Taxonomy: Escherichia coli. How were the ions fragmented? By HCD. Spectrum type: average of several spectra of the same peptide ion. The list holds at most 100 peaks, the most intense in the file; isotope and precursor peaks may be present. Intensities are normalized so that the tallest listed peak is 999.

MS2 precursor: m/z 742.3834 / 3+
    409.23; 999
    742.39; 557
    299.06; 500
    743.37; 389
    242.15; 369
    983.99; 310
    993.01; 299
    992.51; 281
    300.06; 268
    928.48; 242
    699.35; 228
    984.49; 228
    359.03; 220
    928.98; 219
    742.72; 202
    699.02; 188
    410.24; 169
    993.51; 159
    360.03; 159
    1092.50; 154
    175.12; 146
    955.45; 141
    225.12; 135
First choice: IQQSINALHKHGMVSGDPHR, fairly high
Modifications: none
Chemical formula: C94H153N33O28S
Intensity explained: 70%
Fragment annotation: y3 at 409.23, precursor^3+ at 742.39, b2 at 242.15, y18-NH3^2+ at 983.99, y18^2+ 13C at 993.01, y18^2+ at 992.51, y17^2+ at 928.48, y18-NH3^2+ 13C at 984.49, y17^2+ 13C at 928.98, precursor^3+ 13C at 742.72, y3 13C at 410.24, y18^2+ 13C2 at 993.51, y10 at 1092.50, y1 at 175.12, y9 at 955.45, b2-NH3 at 225.12